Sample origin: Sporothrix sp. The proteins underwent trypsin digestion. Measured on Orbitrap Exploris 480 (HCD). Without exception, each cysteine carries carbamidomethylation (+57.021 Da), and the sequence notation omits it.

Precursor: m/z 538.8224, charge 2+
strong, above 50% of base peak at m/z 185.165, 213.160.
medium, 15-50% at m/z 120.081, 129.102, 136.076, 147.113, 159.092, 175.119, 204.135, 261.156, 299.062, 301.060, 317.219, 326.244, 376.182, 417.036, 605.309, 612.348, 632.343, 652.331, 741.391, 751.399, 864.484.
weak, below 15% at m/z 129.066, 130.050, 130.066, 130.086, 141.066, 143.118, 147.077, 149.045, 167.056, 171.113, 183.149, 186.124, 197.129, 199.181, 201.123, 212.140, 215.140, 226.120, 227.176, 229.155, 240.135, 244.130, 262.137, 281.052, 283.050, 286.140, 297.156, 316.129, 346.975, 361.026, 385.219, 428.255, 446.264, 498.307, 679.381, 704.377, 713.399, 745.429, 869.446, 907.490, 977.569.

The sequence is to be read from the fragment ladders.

The precursor ion (m/z 538.8224, charge 2+) has a neutral mass of 1075.630 Da.

In the y series, reading runs from the C-terminus and begins at water plus a proton (19.018):
y1 147.113: +128.095 = K
y2 204.135: +57.022 = G
y3 261.156: +57.021 = G
y4 376.182: +115.026 = D
y6 652.331: +276.149 = possibly L/I + Y (order not shown)
y7 751.399: +99.068 = V
y8 864.484: +113.085 = L/I
y9 977.569: +113.085 = L/I
What remains between the final y ion and the whole peptide (MH+)? 99.07 = V

From a start of one proton (1.007), the b ions read from the N-terminal end:
b2 213.160: +212.153 = possibly L/I + V (order not shown)
b3 326.244: +113.084 = L/I

The steps fix VLLV[276.149]DGGK, where a mass stands for residues that they leave open. Leu and Ile weigh the same, so both are written L.

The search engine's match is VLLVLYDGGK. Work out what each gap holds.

276.149: LY, 276.147 by calculation
The whole peptide comes to 1075.628 Da, against 1075.630 measured.

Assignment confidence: confident, 99%
Peak identities:
- 129.102: y1-H2O+
- 130.086: y1-NH3+
- 136.076: immonium Y
- 147.113: y1+
- 185.165: a2+
- 186.124: y2-H2O+
- 199.181: int(LL-CO)
- 204.135: y2+
- 213.160: b2+
- 227.176: int(LL)
- 244.130: y3-NH3+
- 261.156: y3+
- 326.244: b3+
- 376.182: y4+
- 652.331: y6+
- 751.399: y7+
- 864.484: y8+
- 977.569: y9+